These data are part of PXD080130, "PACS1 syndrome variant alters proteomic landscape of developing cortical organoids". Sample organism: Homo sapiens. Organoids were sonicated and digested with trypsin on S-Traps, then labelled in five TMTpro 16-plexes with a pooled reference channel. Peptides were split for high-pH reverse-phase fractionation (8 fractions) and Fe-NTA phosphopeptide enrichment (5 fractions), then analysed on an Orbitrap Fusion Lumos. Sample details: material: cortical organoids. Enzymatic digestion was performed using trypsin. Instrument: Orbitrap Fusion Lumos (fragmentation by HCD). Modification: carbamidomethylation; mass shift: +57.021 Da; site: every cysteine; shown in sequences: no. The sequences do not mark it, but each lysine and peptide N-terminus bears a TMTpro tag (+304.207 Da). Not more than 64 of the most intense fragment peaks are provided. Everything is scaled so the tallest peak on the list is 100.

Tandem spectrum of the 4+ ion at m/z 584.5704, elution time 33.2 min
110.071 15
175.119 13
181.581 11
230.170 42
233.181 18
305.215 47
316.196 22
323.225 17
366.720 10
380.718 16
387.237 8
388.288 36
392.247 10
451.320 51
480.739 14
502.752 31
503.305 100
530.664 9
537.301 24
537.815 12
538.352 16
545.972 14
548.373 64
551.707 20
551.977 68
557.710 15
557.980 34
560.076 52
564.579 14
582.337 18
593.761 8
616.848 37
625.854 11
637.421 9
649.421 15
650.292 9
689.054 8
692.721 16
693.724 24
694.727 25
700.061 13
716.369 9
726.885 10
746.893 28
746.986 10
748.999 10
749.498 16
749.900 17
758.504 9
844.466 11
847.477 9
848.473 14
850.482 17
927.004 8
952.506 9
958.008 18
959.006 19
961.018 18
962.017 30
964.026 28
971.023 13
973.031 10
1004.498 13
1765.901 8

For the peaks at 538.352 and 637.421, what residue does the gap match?
The spacing of 99.069 matches valine (V), whose residue mass is 99.068.

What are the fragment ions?
m/z 110.071: H immonium
m/z 305.215: tag ion
m/z 392.247: b_1
m/z 451.320: y_1
m/z 503.305: y_6^2
m/z 537.815: y_7-H3PO4^2
m/z 538.352: y_2
m/z 560.076: precursor-H3PO4^4
m/z 582.337: b_5^2
m/z 616.848: b_6-H3PO4^2
m/z 637.421: y_3

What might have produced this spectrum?
SSHKDS[Phospho]PRDVSK
Reliability: 99%
Close rivals: none

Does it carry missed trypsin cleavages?
Yes, 2: after K4 and R8.

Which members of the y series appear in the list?
y1, y2, y3 and y6.